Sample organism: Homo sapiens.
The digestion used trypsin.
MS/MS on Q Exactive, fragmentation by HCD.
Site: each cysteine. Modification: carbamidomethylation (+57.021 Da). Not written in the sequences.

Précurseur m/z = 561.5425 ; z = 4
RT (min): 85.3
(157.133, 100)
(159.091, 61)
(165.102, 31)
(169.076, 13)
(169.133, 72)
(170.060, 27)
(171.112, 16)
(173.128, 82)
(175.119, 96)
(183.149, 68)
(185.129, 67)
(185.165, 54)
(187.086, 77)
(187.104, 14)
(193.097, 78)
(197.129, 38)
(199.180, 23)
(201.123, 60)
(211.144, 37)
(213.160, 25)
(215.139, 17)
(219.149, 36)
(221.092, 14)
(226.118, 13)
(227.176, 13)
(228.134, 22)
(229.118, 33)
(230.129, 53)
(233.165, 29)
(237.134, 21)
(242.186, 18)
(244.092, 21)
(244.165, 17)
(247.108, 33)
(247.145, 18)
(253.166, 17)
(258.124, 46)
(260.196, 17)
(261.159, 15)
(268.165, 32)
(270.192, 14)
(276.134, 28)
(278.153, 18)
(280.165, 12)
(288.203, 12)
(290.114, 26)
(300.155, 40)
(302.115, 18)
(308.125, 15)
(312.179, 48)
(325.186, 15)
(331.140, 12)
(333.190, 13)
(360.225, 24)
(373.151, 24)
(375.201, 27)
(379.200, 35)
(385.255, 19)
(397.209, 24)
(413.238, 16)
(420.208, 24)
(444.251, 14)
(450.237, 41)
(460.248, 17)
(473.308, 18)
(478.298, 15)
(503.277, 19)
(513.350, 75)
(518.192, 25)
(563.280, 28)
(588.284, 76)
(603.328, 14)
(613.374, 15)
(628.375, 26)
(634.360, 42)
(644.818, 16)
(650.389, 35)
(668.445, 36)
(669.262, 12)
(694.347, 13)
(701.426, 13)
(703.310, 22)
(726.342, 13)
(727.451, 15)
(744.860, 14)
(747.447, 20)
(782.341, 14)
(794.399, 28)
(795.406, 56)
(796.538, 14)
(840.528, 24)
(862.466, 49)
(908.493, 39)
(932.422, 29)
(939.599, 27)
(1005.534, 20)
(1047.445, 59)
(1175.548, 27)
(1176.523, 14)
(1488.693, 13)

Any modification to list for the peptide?
None.

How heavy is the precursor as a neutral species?
With 1.00728 as the proton mass, (m/z − 1.00728) × 4 = 2242.141 Da.

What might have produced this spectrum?
#1 ALVFQPVAELKDQTDFEHR, probability 99%

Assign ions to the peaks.
mz,ion
157.133,a2
175.119,y1
185.129,b2
312.179,y2
588.284,y4
644.818,y10++
703.310,y5
744.860,y12++
794.399,y13++
932.422,y7
1047.445,y8
1175.548,y9
1488.693,y12
Likely also present: AWDIAIATMK, charge 2, m/z 560.30; its peaks: b2 258.124, y2 278.153, b3 373.151, y3 379.200, y4 450.237, y6 634.360, y7 747.447, y8 862.466